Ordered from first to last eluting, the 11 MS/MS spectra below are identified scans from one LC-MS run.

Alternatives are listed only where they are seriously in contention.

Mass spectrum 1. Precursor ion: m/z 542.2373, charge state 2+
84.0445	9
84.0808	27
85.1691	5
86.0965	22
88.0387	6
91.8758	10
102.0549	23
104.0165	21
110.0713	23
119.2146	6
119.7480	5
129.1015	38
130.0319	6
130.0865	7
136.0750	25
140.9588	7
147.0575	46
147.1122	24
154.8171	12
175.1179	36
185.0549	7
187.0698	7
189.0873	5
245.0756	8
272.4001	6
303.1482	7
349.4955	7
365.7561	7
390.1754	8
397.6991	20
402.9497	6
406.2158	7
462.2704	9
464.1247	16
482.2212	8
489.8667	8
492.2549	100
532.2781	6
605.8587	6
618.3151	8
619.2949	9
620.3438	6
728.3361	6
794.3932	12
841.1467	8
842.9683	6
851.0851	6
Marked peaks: y(1) +R (175.1179) | y(4) +PGY (492.2549) | y(5) +K (620.3438) | y(6) +C(pam) (794.3932) | y(6)++ (397.6991) | b(3) +C(pam)DC(pam) (464.1247) | a(1) (147.0575) | imm K-NH3 (84.0808) | imm D (88.0387) | imm Y (136.0750)
Sequence: C(pam)DC(pam)KPGYR
Estimated probability: 95%
Other possibilities: none
Elemental formula: C44H70N14O14S2; Bonds covered: 4 of 7; Protein match: Fibrillin-1 (FBN1, P35555); Neutral mass: 1082.460 Da

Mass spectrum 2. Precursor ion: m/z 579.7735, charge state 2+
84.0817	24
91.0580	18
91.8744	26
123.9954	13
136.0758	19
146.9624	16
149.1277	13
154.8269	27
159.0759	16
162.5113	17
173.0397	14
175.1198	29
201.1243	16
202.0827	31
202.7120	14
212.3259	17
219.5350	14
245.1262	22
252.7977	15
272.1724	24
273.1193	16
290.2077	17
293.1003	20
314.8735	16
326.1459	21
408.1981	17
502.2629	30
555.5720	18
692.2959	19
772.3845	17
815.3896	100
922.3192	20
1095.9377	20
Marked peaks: y(6) (502.2629) | y(9) +PSE (815.3896) | y(9)++ (408.1981) | b(3) +SGG (202.0827) | b(4) +A (273.1193) | b(5)-H2O (326.1459) | a(4) (245.1262) | imm K-NH3 (84.0817)
Sequence: SGGAAPSEPGSGGK
Estimated probability: 90%
Other possibilities: none
Elemental formula: C46H75N15O20; Bonds covered: 4 of 13; Neutral mass: 1157.532 Da

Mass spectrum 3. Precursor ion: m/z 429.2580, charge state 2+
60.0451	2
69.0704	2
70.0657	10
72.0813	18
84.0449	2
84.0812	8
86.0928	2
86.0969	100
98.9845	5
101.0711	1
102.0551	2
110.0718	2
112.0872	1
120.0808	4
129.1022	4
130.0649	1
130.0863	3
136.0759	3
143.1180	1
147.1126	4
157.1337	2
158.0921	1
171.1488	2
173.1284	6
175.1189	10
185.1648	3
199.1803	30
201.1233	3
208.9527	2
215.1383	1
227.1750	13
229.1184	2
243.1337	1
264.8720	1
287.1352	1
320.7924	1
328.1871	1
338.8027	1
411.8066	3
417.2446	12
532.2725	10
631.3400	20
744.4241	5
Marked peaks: y(1) +R (175.1189) | y(3) +LE (417.2446) | y(4) +D (532.2725) | y(5) +V (631.3400) | y(6) +L (744.4241) | b(2) +IL (227.1750) | y(1)-NH3 (158.0921) | y(2)-NH3 (287.1352) | a(2) (199.1803) | internal-DL-CO (201.1233) | internal-LE-CO (215.1383) | internal-DL (229.1184) | internal-LE (243.1337) | internal-LVD (328.1871) | imm V (72.0813) | imm E-H2O (84.0449) | imm L/I (86.0969) | imm E (102.0551) | imm R-NH3 (112.0872)
Sequence: ILVDLER
Estimated probability: 99%
Other possibilities: none
Elemental formula: C38H68N10O12; Bonds covered: 5 of 6; Protein match: Glycogen phosphorylase, muscle form (PYGM, P11217); Neutral mass: 856.501 Da

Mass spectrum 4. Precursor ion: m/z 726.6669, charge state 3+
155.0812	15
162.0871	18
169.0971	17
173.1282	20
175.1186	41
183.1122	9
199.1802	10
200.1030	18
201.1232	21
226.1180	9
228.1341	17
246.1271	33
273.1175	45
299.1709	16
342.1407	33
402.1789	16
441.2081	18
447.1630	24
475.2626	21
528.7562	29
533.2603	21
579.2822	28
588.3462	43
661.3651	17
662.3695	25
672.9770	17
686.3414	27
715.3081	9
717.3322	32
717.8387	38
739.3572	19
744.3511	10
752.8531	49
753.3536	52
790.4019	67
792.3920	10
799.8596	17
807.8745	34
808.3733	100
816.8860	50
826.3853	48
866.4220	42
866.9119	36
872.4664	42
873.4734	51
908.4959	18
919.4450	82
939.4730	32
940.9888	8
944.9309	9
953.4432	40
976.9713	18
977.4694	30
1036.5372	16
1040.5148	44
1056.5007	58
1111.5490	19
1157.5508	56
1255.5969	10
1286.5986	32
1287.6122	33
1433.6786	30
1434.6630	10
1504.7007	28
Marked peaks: y(1) +R (175.1186) | y(4) +NSV (475.2626) | y(5) +I (588.3462) | y(7) +SD (790.4019) | y(8) +E (919.4450) | y(9) +H (1056.5007) | y(9)++ (528.7562) | y(10) +T (1157.5508) | y(10)++ (579.2822) | y(11) +E (1286.5986) | y(12) +F (1433.6786) | y(12)++ (717.3322) | y(13) +A (1504.7007) | y(13)++ (752.8531) | y(14)++ +Q (816.8860) | y(15)++ +V (866.4220) | y(16)++ +C(pam) (953.4432) | b(3) +SGQ (273.1175) | b(4) +C(pam) (447.1630) | y(6)-NH3 (686.3414) | y(13)-NH3++ (744.3511) | y(14)-H2O++ (807.8745) | y(14)-NH3++ (808.3733) | y(16)-NH3++ (944.9309) | internal-QA (200.1030) | internal-VQ (228.1341) | internal-VQA (299.1709) | internal-QC(pam)V (402.1789) | y(12)++ isotope (717.8387) | y(13)++ isotope (753.3536) | y(11) isotope (1287.6122)
Sequence: SGQC(pam)VQAFETHESDINSVR
Estimated probability: 99%
Other possibilities: none
Elemental formula: C89H140N28O34S; Bonds covered: 13 of 18; Protein match: Guanine nucleotide-binding protein subunit beta-5 (GNB5, O14775); Neutral mass: 2176.979 Da

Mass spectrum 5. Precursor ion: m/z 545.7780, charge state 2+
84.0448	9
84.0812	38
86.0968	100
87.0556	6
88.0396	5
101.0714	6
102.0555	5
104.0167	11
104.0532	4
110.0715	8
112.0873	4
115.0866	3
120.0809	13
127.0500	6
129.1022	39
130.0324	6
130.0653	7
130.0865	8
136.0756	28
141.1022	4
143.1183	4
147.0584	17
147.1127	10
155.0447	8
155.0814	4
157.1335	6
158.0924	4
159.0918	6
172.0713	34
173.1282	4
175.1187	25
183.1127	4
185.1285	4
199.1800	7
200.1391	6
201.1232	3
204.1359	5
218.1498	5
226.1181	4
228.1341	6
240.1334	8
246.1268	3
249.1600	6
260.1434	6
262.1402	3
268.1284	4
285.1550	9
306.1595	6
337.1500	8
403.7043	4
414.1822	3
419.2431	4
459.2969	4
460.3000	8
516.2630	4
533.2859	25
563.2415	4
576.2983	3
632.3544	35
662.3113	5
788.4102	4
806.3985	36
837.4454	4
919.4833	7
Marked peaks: y(1) +R (175.1187) | y(2) +M (306.1595) | y(3) +L (419.2431) | y(4) +N (533.2859) | y(5) +V (632.3544) | y(6) +C(pam) (806.3985) | y(6)++ (403.7043) | y(7) +L (919.4833) | b(2) +GN (172.0713) | b(3) +L (285.1550) | y(1)-NH3 (158.0924) | y(4)-NH3 (516.2630) | b(2)-NH3 (155.0447) | b(3)-NH3 (268.1284) | internal-NL-CO (200.1391) | internal-NL (228.1341) | imm L/I (86.0968) | imm N (87.0556) | imm M (104.0532) | imm R-NH3 (112.0873)
Sequence: GNLC(pam)VNLMR
Estimated probability: 99%
Other possibilities: none
Elemental formula: C44H79N15O13S2; Bonds covered: 7 of 8; Protein match: Complement C1q subcomponent subunit B (C1QB, P02746); Neutral mass: 1089.541 Da

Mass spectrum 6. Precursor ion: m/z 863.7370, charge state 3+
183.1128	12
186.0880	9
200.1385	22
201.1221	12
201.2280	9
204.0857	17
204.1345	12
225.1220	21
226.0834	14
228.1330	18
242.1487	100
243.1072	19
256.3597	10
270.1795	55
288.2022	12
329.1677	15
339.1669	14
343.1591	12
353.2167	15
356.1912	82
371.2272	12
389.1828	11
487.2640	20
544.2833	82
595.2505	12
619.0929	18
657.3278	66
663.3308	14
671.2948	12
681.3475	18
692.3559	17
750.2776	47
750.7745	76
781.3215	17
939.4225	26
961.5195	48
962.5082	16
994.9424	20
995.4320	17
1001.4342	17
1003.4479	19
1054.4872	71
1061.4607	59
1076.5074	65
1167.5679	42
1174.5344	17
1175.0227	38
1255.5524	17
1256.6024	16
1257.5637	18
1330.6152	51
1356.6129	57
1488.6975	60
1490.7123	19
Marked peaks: y(2) +GK (204.1345) | y(4) +PW (487.2640) | y(5) +G (544.2833) | y(6) +H (681.3475) | y(9) +C(pam)QA (1054.4872) | y(10) +I (1167.5679) | y(11) +Y (1330.6152) | y(13) +GT (1488.6975) | y(16)++ +SC(pam)Q (939.4225) | y(17)++ +Q (1003.4479) | y(20)++ +NLD (1174.5344) | b(2) +IQ (242.1487) | b(3) +N (356.1912) | y(17)-NH3++ (994.9424) | b(2)-NH3 (225.1220) | b(3)-NH3 (339.1669) | internal-QG (186.0880) | internal-NL-CO (200.1385) | internal-NL (228.1330) | internal-QN (243.1072) | internal-NLD (343.1591)
Sequence: IQNLDQSC(pam)QGTYIC(pam)QAHGPWGK
Estimated probability: 99%
Other possibilities: none
Elemental formula: C111H169N33O35S2; Bonds covered: 12 of 21; Protein match: Basement membrane-specific heparan sulfate proteoglycan core protein (HSPG2, P98160); Neutral mass: 2588.189 Da

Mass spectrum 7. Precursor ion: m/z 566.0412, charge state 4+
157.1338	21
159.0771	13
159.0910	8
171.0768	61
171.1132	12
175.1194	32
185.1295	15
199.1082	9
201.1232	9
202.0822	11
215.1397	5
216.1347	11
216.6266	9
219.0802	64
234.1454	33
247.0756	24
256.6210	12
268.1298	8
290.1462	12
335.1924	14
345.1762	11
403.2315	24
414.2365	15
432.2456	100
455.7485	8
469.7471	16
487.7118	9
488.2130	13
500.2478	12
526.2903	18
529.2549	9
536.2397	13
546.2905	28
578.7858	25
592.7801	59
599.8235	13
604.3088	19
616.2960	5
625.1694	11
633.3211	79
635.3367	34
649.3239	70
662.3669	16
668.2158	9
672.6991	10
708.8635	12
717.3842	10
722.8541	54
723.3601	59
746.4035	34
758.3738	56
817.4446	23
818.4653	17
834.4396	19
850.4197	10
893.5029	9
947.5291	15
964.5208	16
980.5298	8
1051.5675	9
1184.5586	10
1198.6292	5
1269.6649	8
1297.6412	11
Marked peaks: y(2) +SK (234.1454) | y(3) +T (335.1924) | y(4) +P (432.2456) | y(4)++ (216.6266) | y(5) +N (546.2905) | y(6) +S (633.3211) | y(7) +L (746.4035) | y(8) +A (817.4446) | y(9) +F (964.5208) | b(2) +DM (247.0756) | b(8)++ (487.7118) | b(9)++ +P (536.2397) | b(10) +I (1184.5586) | b(10)++ (592.7801) | b(11) +I (1297.6412) | b(11)++ (649.3239) | b(12)++ +F (722.8541) | b(13)++ +A (758.3738) | y(2)-H2O (216.1347) | y(4)-H2O (414.2365) | y(5)-NH3 (529.2549) | y(6)-NH3 (616.2960) | a(2) (219.0802) | internal-AL-CO (157.1338) | internal-AS (159.0771) | internal-PT-CO (171.1132) | internal-AL (185.1295) | internal-PT (199.1082) | internal-LS (201.1232) | internal-SN (202.0822) | b(12)++ isotope (723.3601)
Sequence: DMASFHERPIIFALSNPTSK
Estimated probability: 99%
Other possibilities: none
Elemental formula: C101H157N27O30S; Bonds covered: 12 of 19; Protein match: NADP-dependent malic enzyme, mitochondrial (ME3, Q16798); Neutral mass: 2260.136 Da

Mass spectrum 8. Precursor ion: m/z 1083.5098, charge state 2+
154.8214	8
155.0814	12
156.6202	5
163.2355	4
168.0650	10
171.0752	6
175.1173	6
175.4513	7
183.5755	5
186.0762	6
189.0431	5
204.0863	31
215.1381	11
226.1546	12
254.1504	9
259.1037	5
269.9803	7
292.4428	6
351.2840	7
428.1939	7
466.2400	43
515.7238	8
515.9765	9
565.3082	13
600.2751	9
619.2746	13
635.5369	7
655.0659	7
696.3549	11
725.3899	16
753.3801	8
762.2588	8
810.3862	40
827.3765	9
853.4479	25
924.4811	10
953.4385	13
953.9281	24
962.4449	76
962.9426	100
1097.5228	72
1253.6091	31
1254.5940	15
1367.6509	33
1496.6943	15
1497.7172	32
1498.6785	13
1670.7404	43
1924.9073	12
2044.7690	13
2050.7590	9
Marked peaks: y(1) +R (175.1173) | y(4) +GSF (466.2400) | y(5) +V (565.3082) | y(6) +M (696.3549) | y(7) +N (810.3862) | y(9) +C(pam)I (1097.5228) | y(11) +GV (1253.6091) | y(12) +N (1367.6509) | y(13) +E (1496.6943) | y(14) +C(pam) (1670.7404) | y(17)++ +PGV (962.4449) | y(17)-H2O++ (953.4385) | y(17)-NH3++ (953.9281) | a(2) (215.1381) | internal-PG (155.0814) | internal-PGV (254.1504) | internal-PGVC(pam) (428.1939) | y(17)++ isotope (962.9426)
Sequence: EIPGVC(pam)ENGVC(pam)INMVGSFR
Estimated probability: 99%
Other possibilities: none
Elemental formula: C91H148N26O29S3; Bonds covered: 11 of 18; Protein match: Fibrillin-1 (FBN1, P35555); Neutral mass: 2165.005 Da

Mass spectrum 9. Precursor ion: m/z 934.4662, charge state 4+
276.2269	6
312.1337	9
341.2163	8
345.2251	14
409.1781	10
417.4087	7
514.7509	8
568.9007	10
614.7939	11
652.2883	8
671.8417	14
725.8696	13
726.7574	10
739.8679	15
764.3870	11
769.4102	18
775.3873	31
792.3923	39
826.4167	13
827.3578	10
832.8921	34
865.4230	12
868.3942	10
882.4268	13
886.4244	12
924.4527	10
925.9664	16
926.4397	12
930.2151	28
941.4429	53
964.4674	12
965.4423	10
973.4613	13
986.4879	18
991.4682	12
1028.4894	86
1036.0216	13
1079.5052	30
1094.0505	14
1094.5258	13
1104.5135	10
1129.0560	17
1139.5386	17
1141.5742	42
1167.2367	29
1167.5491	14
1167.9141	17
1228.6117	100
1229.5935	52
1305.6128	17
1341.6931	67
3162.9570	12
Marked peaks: y(3) +IGR (345.2251) | y(6) +HC(pam)I (769.4102) | y(9) +SGD (1028.4894) | y(9)++ (514.7509) | y(10) +L (1141.5742) | y(11) +S (1228.6117) | y(12) +I (1341.6931) | y(14)++ +SV (764.3870) | y(16)++ +ED (886.4244) | y(18)++ +SI (986.4879) | y(19)++ +V (1036.0216) | y(21)++ +AD (1129.0560) | y(26)+++ (924.4527) | b(4) (409.1781) | b(8) (792.3923) | b(10) +TA (964.4674) | b(11) +D (1079.5052) | b(15)++ (739.8679) | b(16)++ +A (775.3873) | b(17)++ +D (832.8921) | b(18)++ +V (882.4268) | b(22)++ (1104.5135) | b(26)+++ (865.4230) | b(13)-NH3 (1305.6128) | b(23)-NH3++ (1139.5386) | precursor-NH3++++ (930.2151)
Sequence: HVGDLGNVTADKDGVADVSIEDSVISLSGDHC(pam)IIGR
Estimated probability: 90%
Other possibilities: none
Elemental formula: C156H256N46O58S; Bonds covered: 16 of 35; Protein match: Superoxide dismutase [Cu-Zn] (SOD1, P00441); Neutral mass: 3733.836 Da

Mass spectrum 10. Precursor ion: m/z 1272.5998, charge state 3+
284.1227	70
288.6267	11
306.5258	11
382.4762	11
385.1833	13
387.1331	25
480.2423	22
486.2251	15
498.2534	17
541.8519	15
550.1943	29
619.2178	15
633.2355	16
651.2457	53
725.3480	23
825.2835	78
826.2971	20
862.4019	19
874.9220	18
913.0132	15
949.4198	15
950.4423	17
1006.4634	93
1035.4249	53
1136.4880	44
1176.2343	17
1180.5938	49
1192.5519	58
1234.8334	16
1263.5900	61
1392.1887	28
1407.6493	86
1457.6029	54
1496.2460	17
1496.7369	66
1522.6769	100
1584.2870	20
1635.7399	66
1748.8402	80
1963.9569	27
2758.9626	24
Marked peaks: y(6) (725.3480) | y(7) +H (862.4019) | y(8) +S (949.4198) | y(9) +G (1006.4634) | y(11) +SV (1192.5519) | y(12) +A (1263.5900) | y(14) +GS (1407.6493) | y(15) +D (1522.6769) | y(16) +L (1635.7399) | y(17) +L (1748.8402) | y(17)++ (874.9220) | y(29)++ (1496.2460) | b(3) +C(pam)PD (387.1331) | b(4) +Y (550.1943) | b(5) +T (651.2457) | b(6) +C(pam) (825.2835) | b(8) +PI (1035.4249) | b(9) +T (1136.4880) | b(12) +FSS (1457.6029) | b(5)-H2O (633.2355) | internal-PAD (284.1227) | internal-PADIT (498.2534)
Sequence: C(pam)PDYTC(pam)PITFSSPADITILLDGSASVGSHNFDTTK
Estimated probability: 99%
Other possibilities: none
Elemental formula: C166H255N41O58S2; Bonds covered: 17 of 34; Protein match: Collagen alpha-1(VI) chain (COL6A1, P12109); Neutral mass: 3814.778 Da

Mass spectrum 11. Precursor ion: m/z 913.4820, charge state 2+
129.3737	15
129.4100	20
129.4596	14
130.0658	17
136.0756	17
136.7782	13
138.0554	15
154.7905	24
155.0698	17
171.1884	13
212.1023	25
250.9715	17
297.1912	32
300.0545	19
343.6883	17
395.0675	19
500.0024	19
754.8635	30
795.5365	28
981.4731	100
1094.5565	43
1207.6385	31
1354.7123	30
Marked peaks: y(8) (981.4731) | y(9) +L (1094.5565) | y(10) +I (1207.6385) | y(11) +F (1354.7123) | b(3) +GPG (212.1023)
Sequence: GPGLFFILPC(pam)TDSFIK
Estimated probability: 90%
Other possibilities: none
Elemental formula: C88H132N18O22S; Bonds covered: 5 of 15; Protein match: Stomatin (STOM, P27105); Neutral mass: 1824.949 Da

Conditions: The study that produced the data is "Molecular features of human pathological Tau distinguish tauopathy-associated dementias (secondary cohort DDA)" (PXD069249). Organism: Homo sapiens. Pathological Tau was isolated from post-mortem brain tissue of people with different tauopathies to find disease-specific molecular features. This subset compares progressive supranuclear palsy, corticobasal degeneration and Pick's disease in one brain region (Brodmann area 39). Sample details: material: brain tissue, Brodmann area 39; extract: sarkosyl-insoluble fraction; clinical group: progressive supranuclear palsy. The proteins underwent trypsin digestion. Acquisition: HCD on Q Exactive HF.